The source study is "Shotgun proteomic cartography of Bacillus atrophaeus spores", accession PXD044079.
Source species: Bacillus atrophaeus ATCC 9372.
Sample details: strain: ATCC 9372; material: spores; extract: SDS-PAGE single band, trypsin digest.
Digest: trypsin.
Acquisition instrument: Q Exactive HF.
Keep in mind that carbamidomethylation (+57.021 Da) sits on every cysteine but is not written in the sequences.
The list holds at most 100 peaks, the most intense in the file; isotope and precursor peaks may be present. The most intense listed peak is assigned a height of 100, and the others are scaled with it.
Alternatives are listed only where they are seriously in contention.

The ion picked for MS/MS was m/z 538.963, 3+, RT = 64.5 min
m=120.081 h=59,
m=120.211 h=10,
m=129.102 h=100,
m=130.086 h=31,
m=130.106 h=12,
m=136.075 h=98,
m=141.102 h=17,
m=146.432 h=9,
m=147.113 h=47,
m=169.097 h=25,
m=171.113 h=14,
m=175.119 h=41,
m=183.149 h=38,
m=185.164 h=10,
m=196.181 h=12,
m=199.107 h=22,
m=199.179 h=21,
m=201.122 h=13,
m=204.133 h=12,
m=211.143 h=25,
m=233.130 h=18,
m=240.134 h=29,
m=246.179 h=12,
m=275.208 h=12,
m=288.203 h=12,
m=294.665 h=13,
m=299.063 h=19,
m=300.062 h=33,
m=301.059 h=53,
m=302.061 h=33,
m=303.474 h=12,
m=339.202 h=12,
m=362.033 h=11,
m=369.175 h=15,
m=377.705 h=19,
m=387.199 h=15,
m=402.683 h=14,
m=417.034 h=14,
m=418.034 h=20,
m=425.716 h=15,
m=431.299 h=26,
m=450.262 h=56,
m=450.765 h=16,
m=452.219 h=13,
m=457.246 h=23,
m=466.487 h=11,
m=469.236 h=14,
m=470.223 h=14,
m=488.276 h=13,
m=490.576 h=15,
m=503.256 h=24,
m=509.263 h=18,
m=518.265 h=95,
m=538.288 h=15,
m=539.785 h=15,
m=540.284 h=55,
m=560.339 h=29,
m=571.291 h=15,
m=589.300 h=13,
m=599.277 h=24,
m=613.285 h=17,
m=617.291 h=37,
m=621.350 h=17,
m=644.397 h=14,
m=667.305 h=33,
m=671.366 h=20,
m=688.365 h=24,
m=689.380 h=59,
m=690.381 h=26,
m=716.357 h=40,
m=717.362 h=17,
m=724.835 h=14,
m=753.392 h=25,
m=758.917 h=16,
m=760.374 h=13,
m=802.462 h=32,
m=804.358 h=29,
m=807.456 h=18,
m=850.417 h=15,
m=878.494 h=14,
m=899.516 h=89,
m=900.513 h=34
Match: [Gln->pyro-Glu]-QKETFVPLEEGKVK
ID confidence: almost certain
Could also be: none
Modifications: cyclisation to pyroglutamate on the N-terminus
Molecular formula: C74H119N17O23
Calculated mass: 1613.8665 Da
Backbone bonds with an ion: 11 of 13
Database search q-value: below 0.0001
Protein: Cysteine--tRNA ligase (cysS, A0ABM5M3E5)
Species: Bacillus atrophaeus
Observed mass: 1613.867 Da
Annotation: 120.081 is F immonium, 129.102 is y1-H2O, 130.086 is y1-NH3, 130.106 is y1-H2O isotope, 147.113 is y1, 240.134 is b2, 246.179 is y2, 369.175 is b3, 431.299 is y4, 450.262 is y8^2+, 450.765 is y8^2+ isotope, 470.223 is b4, 560.339 is y5, 589.300 is a5, 599.277 is b5-H2O, 617.291 is b5, 671.366 is y6-H2O, 688.365 is a6, 689.380 is y6, 690.381 is y6 isotope, 716.357 is b6, 717.362 is b6 isotope, 802.462 is y7, 899.516 is y8, 900.513 is y8 isotope